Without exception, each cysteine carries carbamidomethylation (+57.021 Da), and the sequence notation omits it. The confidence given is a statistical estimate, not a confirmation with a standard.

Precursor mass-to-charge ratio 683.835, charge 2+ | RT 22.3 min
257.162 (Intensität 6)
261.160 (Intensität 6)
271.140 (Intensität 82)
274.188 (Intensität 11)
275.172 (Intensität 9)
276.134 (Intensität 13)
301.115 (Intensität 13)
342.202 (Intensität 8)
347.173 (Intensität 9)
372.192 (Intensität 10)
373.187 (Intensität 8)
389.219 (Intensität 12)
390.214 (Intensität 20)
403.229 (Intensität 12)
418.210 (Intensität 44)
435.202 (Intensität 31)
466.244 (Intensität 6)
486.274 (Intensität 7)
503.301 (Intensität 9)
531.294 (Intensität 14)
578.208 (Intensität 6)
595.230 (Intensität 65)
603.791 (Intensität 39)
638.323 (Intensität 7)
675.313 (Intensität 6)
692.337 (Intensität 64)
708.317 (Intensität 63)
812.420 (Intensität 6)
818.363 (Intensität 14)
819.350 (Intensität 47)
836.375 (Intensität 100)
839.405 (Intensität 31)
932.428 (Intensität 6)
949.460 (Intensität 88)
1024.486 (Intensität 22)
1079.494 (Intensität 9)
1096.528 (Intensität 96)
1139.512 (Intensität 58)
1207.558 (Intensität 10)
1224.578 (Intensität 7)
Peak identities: 257.16 -> y(2)-H2O | 261.16 -> internal FI | 271.14 -> b(3) | 275.17 -> y(2) | 276.13 -> internal QF | 347.17 -> internal AQF | 389.22 -> internal QFI | 390.21 -> a(4) | 418.21 -> b(4) | 435.20 -> y(3) | 503.30 -> a(5) | 531.29 -> b(5) | 578.21 -> y(4)-NH3 | 595.23 -> y(4) | 708.32 -> y(5) | 819.35 -> y(6)-NH3 | 836.38 -> y(6) | 932.43 -> y(7)-NH3 | 949.46 -> y(7) | 1079.49 -> y(8)-NH3 | 1096.53 -> y(8) | 1207.56 -> y(9)-NH3 | 1224.58 -> y(9)
First choice: AAQFIQLCCQK
Confidence: very strong, 99%
Backbone bonds with an ion: 8 of 10 | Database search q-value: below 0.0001 | Observed mass: 1365.655 Da | Stretches of unproven order: Q10-K11
Probable co-eluting peptide: LIDGQFPEYQR [z=2] - 342.20 -> b(3) | 466.24 -> y(3) | 692.34 -> y(5) | 839.41 -> y(6) | 1024.49 -> y(8) | 1139.51 -> y(9)

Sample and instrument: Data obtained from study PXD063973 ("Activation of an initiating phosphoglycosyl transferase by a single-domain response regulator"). Material from Myxococcus xanthus DK 1622 was analysed. The sample: strain: DK1622 background; material: cells. The protease used was trypsin. Recorded with HCD fragmentation (instrument: Orbitrap Exploris 480).